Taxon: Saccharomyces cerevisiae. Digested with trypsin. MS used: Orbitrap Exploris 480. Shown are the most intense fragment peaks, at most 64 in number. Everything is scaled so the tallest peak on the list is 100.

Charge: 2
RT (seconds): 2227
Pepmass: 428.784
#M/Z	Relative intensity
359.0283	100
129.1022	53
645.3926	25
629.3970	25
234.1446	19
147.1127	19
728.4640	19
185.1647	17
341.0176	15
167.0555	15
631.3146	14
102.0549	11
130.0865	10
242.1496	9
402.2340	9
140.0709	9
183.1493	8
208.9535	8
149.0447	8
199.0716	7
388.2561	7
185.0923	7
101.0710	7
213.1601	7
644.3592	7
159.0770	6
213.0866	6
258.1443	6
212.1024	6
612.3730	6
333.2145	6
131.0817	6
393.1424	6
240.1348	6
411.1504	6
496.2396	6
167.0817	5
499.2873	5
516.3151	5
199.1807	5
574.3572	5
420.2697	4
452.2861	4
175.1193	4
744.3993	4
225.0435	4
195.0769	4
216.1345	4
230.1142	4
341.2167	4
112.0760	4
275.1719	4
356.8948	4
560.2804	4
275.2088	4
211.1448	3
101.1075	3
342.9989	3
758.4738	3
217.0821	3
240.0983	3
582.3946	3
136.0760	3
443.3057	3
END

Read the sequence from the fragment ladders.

Precursor: m/z 428.784; charge: 2+; neutral mass: 855.553 Da.

y ions in order from the C-terminus, measured from water plus a proton (19.018):
y1 147.1127: +128.0949 = K
y2 275.1719: +128.0592 = Q
y3 388.2561: +113.0842 = L/I
y4 516.3151: +128.0590 = Q
y5 629.3970: +113.0819 = L/I
y6 728.4640: +99.0670 = V
Intact peptide (MH+) less the final y ion: 128.10 = K

The matched peptide reads KVIQLQK and has a calculated mass of 855.554 Da. The masses do not tell L from I, so that choice is not read from the ladders.

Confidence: high
Fragment ions: y1 = 147.1127, y2 = 275.1719, y3 = 388.2561, y4 = 516.3151, y5 = 629.3970, y6 = 728.4640, b5 = 582.3946, y1-H2O = 129.1022, y1-NH3 = 130.0865, y2-NH3 = 258.1443, y4-NH3 = 499.2873, y5-NH3 = 612.3730, b2-NH3 = 211.1448, b4-NH3 = 452.2861, a1 = 101.1075, precursor-NH3++ = 420.2697, VIQ internal = 341.2167, Imm-Q = 101.0710